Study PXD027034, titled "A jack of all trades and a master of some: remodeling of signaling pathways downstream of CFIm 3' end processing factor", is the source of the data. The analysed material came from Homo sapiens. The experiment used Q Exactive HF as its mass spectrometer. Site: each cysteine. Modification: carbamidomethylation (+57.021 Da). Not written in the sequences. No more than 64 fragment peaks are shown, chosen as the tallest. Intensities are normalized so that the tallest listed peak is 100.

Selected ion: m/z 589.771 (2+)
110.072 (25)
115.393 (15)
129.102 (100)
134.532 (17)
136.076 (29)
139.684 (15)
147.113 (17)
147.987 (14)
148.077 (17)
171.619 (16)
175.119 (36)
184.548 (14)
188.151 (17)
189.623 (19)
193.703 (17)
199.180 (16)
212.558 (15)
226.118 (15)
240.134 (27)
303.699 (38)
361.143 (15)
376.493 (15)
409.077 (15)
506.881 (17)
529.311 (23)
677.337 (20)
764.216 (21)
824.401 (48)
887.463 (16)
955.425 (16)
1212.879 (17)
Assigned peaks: no assignments
Leading candidate: no reliable match